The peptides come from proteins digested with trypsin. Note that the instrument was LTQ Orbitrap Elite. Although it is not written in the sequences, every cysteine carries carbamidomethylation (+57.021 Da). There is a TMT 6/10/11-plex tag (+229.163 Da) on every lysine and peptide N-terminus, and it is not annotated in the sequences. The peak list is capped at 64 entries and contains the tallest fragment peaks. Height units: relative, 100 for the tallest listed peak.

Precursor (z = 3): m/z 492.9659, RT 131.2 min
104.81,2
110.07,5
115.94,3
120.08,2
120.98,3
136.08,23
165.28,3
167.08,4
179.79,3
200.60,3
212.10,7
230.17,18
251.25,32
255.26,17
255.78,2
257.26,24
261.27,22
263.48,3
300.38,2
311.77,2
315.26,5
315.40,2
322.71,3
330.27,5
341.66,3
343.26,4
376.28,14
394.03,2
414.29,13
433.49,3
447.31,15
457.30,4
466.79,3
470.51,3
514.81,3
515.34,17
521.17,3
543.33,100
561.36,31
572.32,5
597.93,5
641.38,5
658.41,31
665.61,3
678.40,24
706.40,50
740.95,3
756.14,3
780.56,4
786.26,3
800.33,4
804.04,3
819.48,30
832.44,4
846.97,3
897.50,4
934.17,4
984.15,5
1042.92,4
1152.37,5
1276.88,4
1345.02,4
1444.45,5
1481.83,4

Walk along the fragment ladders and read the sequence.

The precursor has m/z 492.9659 and charge 3+, which gives a neutral mass of 1475.876 Da.

Reading from the C-terminal end, the y series starts at water plus a proton (19.018):
y1 376.28: +357.26 = K(+229.16)
y2 447.31: +71.03 = A
y3 561.36: +114.05 = N
y4 658.41: +97.05 = P
Subtracting the last y ion from MH+: 818.47 = an unread stretch

In the b series, reading runs from the N-terminus and begins at a proton (1.007):
b1 343.26: +342.25 = L/I with the terminal +229.16
b2 414.29: +71.03 = A
b3 543.33: +129.04 = E
b4 706.40: +163.07 = Y
b5 819.48: +113.08 = L/I

With a calculated mass of 1475.875 Da, LAEYLPNAK is the matched peptide. Telling L from I takes more than these masses.

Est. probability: 0.99
Annotated peaks: 376.28 is y1, 447.31 is y2, 561.36 is y3, 658.41 is y4, 343.26 is b1, 414.29 is b2, 543.33 is b3, 706.40 is b4, 819.48 is b5, 641.38 is y4-NH3, 315.26 is a1, 515.34 is a3, 678.40 is a4, 212.10 is int. PN, 136.08 is imm. Y, 230.17 is cleaved tag